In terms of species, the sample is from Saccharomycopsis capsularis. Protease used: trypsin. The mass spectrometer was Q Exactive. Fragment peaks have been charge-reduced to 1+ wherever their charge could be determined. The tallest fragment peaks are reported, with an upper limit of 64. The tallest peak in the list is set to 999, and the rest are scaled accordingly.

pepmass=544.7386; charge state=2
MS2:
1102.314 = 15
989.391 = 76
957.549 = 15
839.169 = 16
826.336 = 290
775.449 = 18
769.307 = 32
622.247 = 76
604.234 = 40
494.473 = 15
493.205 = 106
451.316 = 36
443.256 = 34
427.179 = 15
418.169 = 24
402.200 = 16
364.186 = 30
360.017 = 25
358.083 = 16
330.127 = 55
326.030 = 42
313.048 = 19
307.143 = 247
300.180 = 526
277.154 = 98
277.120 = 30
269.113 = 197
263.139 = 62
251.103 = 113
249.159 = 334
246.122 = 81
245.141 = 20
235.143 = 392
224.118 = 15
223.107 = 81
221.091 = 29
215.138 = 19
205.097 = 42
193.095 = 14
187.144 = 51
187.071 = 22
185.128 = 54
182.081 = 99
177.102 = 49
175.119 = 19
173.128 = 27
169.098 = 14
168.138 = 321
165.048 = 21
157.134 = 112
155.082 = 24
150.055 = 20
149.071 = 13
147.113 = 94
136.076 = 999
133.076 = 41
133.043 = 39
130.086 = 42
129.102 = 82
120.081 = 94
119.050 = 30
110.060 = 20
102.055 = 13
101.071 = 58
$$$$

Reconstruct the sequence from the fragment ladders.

The uncharged mass of the precursor at m/z 544.7386 (2+) is 1087.463 Da.

y ladder from the C-terminus, baseline water + proton = 19.018:
y1 147.113: +128.095 = K
y2 307.143: +160.030 = C(+57.02)
y(n) 493.205: +186.062 = a gap (could be W, or A + D, or E + G, in either order)
y(n) 622.247: +129.042 = E
y(n) 769.307: +147.060 = F
y(n) 826.336: +57.029 = G
y(n) 989.391: +163.055 = Y
Intact peptide (MH+) less the final y ion: 99.08 = V

The steps fix VYGFE[186.062]C[+57.0215]K, where a mass stands for residues that they leave open.

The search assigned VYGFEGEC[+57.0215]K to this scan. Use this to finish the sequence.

GE accounts for the 186.062 gap (calc. 186.064).
Its calculated mass is 1087.464 Da, and the precursor gives 1087.463.

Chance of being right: 99%
Ions assigned: 136.076 (imm(Y)); 235.143 (a2); 826.336 (y7); 307.143 (y2); 493.205 (y4); 147.113 (y1); 120.081 (imm(F)); 129.102 (y1-18); 622.247 (y5); 989.391 (y8); 263.139 (b2); 177.102 (internal GF-28); 205.097 (internal GF); 130.086 (y1-17); 604.234 (y5-18); 133.043 (imm(C(cam))); 769.307 (y6); 221.091 (internal YG); 418.169 (y3-18); 187.071 (internal EG); 193.095 (internal YG-28); 102.055 (imm(E))